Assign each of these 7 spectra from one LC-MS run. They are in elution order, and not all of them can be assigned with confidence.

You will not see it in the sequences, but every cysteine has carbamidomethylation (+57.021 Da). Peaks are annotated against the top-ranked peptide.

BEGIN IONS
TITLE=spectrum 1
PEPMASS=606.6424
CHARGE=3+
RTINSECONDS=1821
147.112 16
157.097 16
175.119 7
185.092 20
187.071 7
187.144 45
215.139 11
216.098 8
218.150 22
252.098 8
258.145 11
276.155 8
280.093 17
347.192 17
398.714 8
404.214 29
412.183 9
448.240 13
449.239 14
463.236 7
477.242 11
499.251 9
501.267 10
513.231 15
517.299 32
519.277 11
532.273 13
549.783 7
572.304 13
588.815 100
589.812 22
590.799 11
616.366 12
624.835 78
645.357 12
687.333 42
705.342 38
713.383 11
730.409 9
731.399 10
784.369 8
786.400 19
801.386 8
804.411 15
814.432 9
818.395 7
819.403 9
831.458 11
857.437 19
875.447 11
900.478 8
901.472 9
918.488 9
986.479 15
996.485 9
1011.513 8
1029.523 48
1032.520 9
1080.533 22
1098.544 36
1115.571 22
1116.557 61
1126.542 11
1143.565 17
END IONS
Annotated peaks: -
Hits: no confident match

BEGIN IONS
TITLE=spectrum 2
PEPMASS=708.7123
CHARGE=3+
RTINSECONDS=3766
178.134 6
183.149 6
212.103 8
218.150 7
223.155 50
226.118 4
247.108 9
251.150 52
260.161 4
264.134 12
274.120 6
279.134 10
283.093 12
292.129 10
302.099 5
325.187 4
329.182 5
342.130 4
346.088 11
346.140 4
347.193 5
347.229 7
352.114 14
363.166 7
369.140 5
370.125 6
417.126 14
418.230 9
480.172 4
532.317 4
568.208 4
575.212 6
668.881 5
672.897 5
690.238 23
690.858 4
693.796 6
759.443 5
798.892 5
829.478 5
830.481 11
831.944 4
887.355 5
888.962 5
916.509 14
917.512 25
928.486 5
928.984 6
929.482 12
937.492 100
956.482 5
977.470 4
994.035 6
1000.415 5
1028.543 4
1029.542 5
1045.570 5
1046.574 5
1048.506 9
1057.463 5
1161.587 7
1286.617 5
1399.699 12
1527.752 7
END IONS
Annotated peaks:
y3 +SLK	347.229
y14++	831.944
y15++ +N	888.962
y16++ +P	937.492
y17++ +L	994.035
b2 +HL	251.150
y9-NH3	1045.570
y16-H2O++	928.486
y16-NH3++	928.984
a2	223.155
int. LPN	325.187
int. NLT	329.182
y16-NH3++ iso1	929.482
y9-NH3 iso1	1046.574
Hits:
1. HLPNLTEEQRNGFIQSLK [70%]

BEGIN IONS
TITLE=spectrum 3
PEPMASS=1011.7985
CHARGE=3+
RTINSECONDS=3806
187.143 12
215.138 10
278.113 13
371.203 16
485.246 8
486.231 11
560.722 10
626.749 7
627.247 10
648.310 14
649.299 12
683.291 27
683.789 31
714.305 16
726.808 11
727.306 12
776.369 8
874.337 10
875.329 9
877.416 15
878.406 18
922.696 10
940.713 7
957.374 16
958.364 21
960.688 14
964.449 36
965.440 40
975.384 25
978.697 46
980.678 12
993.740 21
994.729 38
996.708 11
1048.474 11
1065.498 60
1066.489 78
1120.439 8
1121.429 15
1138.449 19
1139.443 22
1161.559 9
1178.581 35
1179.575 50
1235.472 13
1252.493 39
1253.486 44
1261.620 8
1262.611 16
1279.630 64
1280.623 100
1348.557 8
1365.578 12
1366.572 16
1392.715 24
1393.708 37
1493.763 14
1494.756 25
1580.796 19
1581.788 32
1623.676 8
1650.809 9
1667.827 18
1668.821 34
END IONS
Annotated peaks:
y3 +SHK	371.203
y4 +N[Deamidated]	486.231
y5 +Y	649.299
y7 +TQ	878.406
y8 +S	965.440
y9 +T	1066.489
y10 +L	1179.575
y11 +T	1280.623
y12 +L	1393.708
y13 +T	1494.756
y14 +S	1581.788
y15 +S	1668.821
b7	714.305
b8 +C	874.337
b9 +T	975.384
b10 +Y	1138.449
b11 +N	1252.493
b12 +L	1365.578
y9-H2O	1048.474
y10-H2O	1161.559
y11-H2O	1262.611
y15-H2O	1650.809
b9-H2O	957.374
b9-NH3	958.364
b10-H2O	1120.439
b10-NH3	1121.429
b11-NH3	1235.472
b12-NH3	1348.557
b15-NH3	1623.676
int. TL-CO	187.143
int. TL	215.138
int. YN	278.113
b10 iso1	1139.443
b11 iso1	1253.486
b12 iso1	1366.572
Hits:
1. TPQNSADCTYNLSSTLTLTSTQYN[Deamidated]SHK [65%]
2. TPQNSADCTYNLSSTLTLTSTQ[Deamidated]YNSHK [10%]
3. PTQNSADCTYNLSSTLTLTSTQYN[Deamidated]SHK [10%]

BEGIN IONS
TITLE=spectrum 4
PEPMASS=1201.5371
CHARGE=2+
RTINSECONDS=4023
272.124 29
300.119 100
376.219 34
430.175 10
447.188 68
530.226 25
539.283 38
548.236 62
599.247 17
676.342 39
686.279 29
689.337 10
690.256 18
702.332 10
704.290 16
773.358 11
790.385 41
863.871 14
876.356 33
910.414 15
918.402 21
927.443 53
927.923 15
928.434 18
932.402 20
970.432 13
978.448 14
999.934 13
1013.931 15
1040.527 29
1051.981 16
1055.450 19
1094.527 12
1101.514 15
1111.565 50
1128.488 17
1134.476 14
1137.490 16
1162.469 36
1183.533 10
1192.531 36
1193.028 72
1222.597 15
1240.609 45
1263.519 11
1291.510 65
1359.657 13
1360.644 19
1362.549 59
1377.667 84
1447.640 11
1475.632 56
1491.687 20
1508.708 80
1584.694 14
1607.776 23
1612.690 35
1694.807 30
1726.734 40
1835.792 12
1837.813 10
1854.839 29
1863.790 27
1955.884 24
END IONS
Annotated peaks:
y3 +TQK	376.219
y4 +Y	539.283
y5 +H	676.342
y6 +N	790.385
y7 +H	927.443
y8 +L	1040.527
y9 +A	1111.565
y10 +E	1240.609
y11 +H	1377.667
y11++	689.337
y12 +M	1508.708
y13 +V	1607.776
y14 +S	1694.807
y15 +C	1854.839
y15++	927.923
y16 +T	1955.884
y16++	978.448
y17++ +F	1051.981
y18++ +V	1101.514
b3 +[Formyl]-GDV	300.119
b4 +F	447.188
b5 +T	548.236
b10	1162.469
b11 +E	1291.510
b12 +A	1362.549
b13 +L	1475.632
b14 +H	1612.690
b15 +N	1726.734
b15++	863.871
b16 +H	1863.790
b16++	932.402
b17++ +Y	1013.931
b19++ +TQ	1128.488
y6-NH3	773.358
y7-NH3	910.414
y10-H2O	1222.597
y11-H2O	1359.657
y11-NH3	1360.644
y12-NH3	1491.687
y15-NH3	1837.813
b5-H2O	530.226
b6-H2O	690.256
b8-H2O	876.356
b18-H2O++	1055.450
a3	272.124
a10	1134.476
a11	1263.519
a13	1447.640
a14	1584.694
a16	1835.792
p-H2O++	1192.531
p-NH3++	1193.028
Hits:
1. [Formyl]-GDVFTCSVMHEALHNHYTQK [85%]
Chemical formula: C103H152N30O33S2 | Matched intensity: 90%

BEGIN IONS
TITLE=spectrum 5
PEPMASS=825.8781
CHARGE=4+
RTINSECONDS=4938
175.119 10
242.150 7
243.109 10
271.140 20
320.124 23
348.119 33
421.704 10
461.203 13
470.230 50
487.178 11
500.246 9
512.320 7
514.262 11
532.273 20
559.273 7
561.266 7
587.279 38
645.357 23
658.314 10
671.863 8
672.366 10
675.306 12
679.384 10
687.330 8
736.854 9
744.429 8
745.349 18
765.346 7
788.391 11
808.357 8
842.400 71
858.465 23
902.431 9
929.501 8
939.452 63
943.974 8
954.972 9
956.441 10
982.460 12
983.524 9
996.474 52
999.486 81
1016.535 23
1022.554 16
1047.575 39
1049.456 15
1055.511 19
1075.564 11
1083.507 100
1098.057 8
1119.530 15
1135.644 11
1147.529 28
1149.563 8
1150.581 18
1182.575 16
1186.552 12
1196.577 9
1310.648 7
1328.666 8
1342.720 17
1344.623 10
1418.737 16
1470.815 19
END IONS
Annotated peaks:
y1 +R	175.119
y4 +EEQ	561.266
y5 +N	675.306
y6 +L	788.391
y7 +N	902.431
y8 +P	999.486
y8++	500.246
y11++ +LNM[Oxidation]	687.330
y8-NH3	982.460
Hits:
1. ADNNFNKEQQN[Deamidated]AFYEILNM[Oxidation]PNLNEEQR [20%]
2. ADNN[Deamidated]FNKEQQNAFYEILNM[Oxidation]PNLNEEQR [15%]
3. ADNNFN[Deamidated]KEQQNAFYEILNM[Oxidation]PNLNEEQR [15%]
4. ADN[Deamidated]NFNKEQQNAFYEILNM[Oxidation]PNLNEEQR [15%]
Too few site-determining ions to place the modification firmly.

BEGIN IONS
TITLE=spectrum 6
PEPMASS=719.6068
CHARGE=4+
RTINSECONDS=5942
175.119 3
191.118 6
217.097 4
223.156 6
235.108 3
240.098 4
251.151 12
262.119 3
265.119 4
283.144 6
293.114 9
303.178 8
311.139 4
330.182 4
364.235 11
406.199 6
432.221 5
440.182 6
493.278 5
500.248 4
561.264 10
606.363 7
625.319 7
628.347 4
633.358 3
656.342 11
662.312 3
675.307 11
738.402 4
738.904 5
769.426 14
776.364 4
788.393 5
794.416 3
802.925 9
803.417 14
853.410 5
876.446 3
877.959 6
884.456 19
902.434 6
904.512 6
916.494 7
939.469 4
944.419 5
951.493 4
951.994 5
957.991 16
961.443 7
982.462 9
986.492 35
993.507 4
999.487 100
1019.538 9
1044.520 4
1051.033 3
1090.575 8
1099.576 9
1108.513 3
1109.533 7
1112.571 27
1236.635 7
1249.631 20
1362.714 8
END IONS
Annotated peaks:
y1 +R	175.119
y2 +Q	303.178
y3 +E	432.221
y4 +E	561.264
y5 +N	675.307
y6 +L	788.393
y7 +N	902.434
y8 +P	999.487
y8++	500.248
y9 +L	1112.571
y10 +H	1249.631
y10++	625.319
y11 +L	1362.714
y12++ +I	738.402
y13++ +E	802.925
y14++ +Y	884.456
y15++ +F	957.991
y16++ +A	993.507
b2 +FN	262.119
b6	776.364
b8 +NA	961.443
b9 +F	1108.513
b17++	1044.520
y8-NH3	982.462
y13-NH3++	794.416
b8-NH3	944.419
int. LH-CO	223.156
int. LH	251.151
int. YE-CO	265.119
int. FY-CO	283.144
int. YE	293.114
int. FY	311.139
int. ILH	364.235
int. YEI	406.199
int. FYE	440.182
int. EILH	493.278
y12++ iso1	738.904
Hits:
1. FNKEQQ[Deamidated]NAFYEILHLPNLNEEQR [30%]
2. FNKEQ[Deamidated]QNAFYEILHLPNLNEEQR [30%]
3. FNKEQQN[Deamidated]AFYEILHLPNLNEEQR [25%]
4. FN[Deamidated]KEQQNAFYEILHLPNLNEEQR [15%]
Too few site-determining ions to place the modification firmly.
From protein: Immunoglobulin G-binding protein A (spa, P38507)

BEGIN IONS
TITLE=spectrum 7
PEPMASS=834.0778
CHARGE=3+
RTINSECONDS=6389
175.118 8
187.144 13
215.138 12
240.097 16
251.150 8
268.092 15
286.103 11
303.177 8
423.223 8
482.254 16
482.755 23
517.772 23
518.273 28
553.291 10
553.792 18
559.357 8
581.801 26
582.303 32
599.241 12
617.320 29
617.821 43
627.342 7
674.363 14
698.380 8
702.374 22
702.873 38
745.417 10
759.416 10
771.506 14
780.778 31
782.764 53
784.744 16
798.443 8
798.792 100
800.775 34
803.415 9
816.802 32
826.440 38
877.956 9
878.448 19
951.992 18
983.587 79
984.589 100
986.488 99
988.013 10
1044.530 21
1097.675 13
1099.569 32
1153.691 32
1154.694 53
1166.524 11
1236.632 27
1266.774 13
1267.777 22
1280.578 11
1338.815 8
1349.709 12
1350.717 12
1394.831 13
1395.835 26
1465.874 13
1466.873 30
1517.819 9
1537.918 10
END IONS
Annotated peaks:
y1 +R	175.118
y2 +Q	303.177
y8	986.488
y9 +L	1099.569
y10 +H	1236.632
y11 +L	1349.709
y14++ +YEI	877.956
b2 +[Formyl]-EQ	286.103
b5 +QNA	599.241
b2-H2O	268.092
y11 iso1	1350.717
Hits:
1. [Formyl]-EQQNAFYEILHLPNLTEEQR [35%]

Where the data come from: In terms of species, the sample is from Homo sapiens. The study examines alternative splicing of the NCOA3/AIB1 coactivator and identifies a murine isoform lacking exon 5 (AIB1∆5). The isoform was expressed in HEK-293T cells, immunoprecipitated with an AIB1 antibody and analysed by mass spectrometry to map its N-terminal start site. Recorded for this sample: strain: HEK-293T; material: cells; genotype: transient overexpression of murine AIB1 exon 5 skipped isoform (AIB1∆5); time: 24 h after transfection; treatment: pull-down with anti-AIB1 antibody; extract: AIB1 immunoprecipitate. The protein sample was treated with trypsin for digestion. Peptides were fragmented with HCD and the spectra were recorded on Orbitrap Fusion Lumos.